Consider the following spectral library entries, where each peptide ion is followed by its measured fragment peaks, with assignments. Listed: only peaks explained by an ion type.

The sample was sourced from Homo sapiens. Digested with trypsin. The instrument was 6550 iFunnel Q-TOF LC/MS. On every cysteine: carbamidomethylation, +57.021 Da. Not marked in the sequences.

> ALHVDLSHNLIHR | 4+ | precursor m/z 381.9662
110.070[999] H immonium|157.134[417] a2|312.176[250] y2|322.188[469] b3|330.521[598] y8^3+|395.228[248] y6^2+|438.741[856] y7^2+|447.576[660] y11^3+|450.910[523] b12^3+|486.275[545] y8-18^2+
536.283[203] b5|538.350[284] y4|552.798[403] y9^2+
Confidence: confident

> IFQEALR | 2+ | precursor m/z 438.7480
102.054[126] E immonium|120.080[250] F immonium|175.117[373] y1|233.165[985] a2|261.157[359] b2|300.156[142] y5-17^2+|308.669[273] y5^2+|389.218[200] b3|430.234[285] p-17^2+|488.277[173] y4
518.257[180] b4|616.341[999] y5|763.406[130] y6
Confidence: confident

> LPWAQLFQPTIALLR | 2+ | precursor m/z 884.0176
159.091[658] W immonium|183.147[563] a2|211.142[339] b2|355.173[639] PWA internal|383.225[112] PTIA internal|397.225[374] b3|440.265[143] a4|468.255[145] b4|596.314[503] b5|641.378[208] y11-18^2+
709.396[218] b6|783.503[999] y7|827.472[345] y14^2+|827.971[417] y14^2+ 13C|856.466[151] b7|875.013[268] p-18^2+|875.502[250] p-17^2+|911.568[288] y8|912.575[318] y8 13C|984.527[519] b8
1058.635[718] y9|1171.721[95] y10|1277.685[155] b11-18|1295.708[190] b11|1299.771[296] y11|1370.807[292] y12
Confidence: confident

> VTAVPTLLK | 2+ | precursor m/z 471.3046
145.095[58] TA-28 internal|147.111[84] y1|173.091[48] TA internal|173.126[681] a2|183.111[118] b2-18|201.122[999] b2|227.175[22] LL internal|254.149[148] b3-18|272.158[376] b3|286.194[45] y5^2+
343.233[138] a4|371.232[28] b4|462.294[219] p-18^2+|569.329[79] b6|571.379[222] y5|670.451[105] y6|741.483[746] y7|824.520[44] y8-18|842.532[283] y8
Confidence: confident